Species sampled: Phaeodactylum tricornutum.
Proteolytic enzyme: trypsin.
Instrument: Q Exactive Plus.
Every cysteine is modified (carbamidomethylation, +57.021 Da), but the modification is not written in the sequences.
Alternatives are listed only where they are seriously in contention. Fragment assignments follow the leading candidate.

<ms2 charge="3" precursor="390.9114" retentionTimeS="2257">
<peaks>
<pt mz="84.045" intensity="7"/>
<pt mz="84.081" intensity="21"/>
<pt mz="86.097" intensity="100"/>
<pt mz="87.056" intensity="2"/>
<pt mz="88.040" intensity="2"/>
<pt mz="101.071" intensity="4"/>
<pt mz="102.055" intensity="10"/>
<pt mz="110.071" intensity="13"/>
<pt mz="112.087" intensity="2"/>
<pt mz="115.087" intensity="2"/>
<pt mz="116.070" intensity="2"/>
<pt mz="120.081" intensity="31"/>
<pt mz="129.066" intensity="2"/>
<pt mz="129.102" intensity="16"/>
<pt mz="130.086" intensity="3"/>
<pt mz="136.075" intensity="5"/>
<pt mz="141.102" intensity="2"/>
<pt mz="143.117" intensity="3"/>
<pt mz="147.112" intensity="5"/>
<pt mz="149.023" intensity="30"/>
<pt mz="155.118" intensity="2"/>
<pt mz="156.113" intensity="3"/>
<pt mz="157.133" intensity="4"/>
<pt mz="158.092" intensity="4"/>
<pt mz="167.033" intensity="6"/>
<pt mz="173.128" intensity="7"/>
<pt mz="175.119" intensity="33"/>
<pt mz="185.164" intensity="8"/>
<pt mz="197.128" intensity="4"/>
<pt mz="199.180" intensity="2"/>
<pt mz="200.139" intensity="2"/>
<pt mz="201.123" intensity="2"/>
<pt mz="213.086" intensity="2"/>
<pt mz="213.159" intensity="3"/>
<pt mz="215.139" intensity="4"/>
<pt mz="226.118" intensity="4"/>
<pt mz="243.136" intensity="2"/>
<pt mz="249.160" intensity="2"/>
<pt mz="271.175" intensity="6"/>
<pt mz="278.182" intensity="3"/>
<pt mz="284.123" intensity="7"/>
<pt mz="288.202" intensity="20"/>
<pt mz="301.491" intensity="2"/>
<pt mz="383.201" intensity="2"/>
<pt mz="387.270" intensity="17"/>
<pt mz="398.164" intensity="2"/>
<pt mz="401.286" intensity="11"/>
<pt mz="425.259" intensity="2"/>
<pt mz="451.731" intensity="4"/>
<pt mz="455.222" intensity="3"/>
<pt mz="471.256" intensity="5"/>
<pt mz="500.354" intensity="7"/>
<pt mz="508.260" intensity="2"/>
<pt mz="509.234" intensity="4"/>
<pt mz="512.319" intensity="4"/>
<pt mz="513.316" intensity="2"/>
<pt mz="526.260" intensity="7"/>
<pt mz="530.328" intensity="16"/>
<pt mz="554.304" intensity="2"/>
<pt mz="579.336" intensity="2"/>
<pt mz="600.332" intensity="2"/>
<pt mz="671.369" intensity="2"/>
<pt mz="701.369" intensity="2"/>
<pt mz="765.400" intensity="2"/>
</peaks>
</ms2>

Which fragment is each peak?
| m/z | ion |
|---|---|
| 84.081 | imm(K-NH3) |
| 86.097 | imm(L/I) |
| 88.040 | imm(D) |
| 101.071 | internal-GA-CO |
| 112.087 | imm(R-NH3) |
| 129.066 | internal-GA |
| 158.092 | y1-NH3 |
| 173.128 | a2 |
| 175.119 | y1 |
| 185.164 | internal-LV-CO |
| 201.123 | b2 |
| 213.159 | internal-LV |
| 271.175 | y2-NH3 |
| 288.202 | y2 |
| 387.270 | y3 |
| 500.354 | y4 |
| 600.332 | b6 |
| 671.369 | b7 |

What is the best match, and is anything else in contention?
SLKVDGALVIR [secure, 99%]
Likely also present: KNPDALELLR (3+, m/z 390.23): y3 401.286, b4 455.222, b5 526.260, y4 530.328